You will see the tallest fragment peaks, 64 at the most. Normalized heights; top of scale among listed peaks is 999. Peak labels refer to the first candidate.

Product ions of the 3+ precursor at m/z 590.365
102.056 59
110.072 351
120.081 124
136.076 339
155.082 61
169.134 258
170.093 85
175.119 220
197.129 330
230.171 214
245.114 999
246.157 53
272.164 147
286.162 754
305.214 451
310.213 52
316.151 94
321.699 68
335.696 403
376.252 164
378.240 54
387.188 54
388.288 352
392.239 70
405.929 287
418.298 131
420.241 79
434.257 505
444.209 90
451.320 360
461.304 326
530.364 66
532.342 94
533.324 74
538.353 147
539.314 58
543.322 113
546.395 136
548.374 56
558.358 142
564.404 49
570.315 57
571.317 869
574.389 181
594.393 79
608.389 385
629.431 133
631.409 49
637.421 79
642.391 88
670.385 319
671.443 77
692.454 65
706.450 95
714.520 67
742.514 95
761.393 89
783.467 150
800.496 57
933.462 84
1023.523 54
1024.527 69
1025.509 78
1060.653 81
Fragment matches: 245.114 y2, 434.257 b1, 571.317 b2, 286.162 b2++, 670.385 b3, 335.696 b3++, 783.467 b4, 392.239 b4++, 608.389 b5++, 706.450 b7++, 543.322 a2, 642.391 a3, 169.134 int(PV-CO), 197.129 int(PV), 310.213 int(PVI), 530.364 int(K[+304.2071]P), 546.395 int(IK[+304.2071]), 629.431 int(K[+304.2071]PV), 742.514 int(VIK[+304.2071]P), 102.056 imm(E), 110.072 imm(H), 305.214 tag ion
Peptide: [+304.2071]-EHVIK[+304.2071]PVIPE 99%
PTMs: a TMTpro tag on the N-terminus and a TMTpro tag on K5
Chemical formula: C70[13C]14H139N15[15N]4O21
Calculated mass: 1768.0744 Da
Backbone bonds with an ion: 7 of 9
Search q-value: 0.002
Neutral mass: 1768.073 Da

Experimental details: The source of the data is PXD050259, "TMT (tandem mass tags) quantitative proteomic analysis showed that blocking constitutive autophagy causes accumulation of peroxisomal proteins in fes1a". Biological source: Arabidopsis thaliana. The sample: material: seedlings; medium: MS solid medium. The peptides result from digestion with trypsin. Spectra were acquired by HCD fragmentation; the instrument was Q Exactive HF.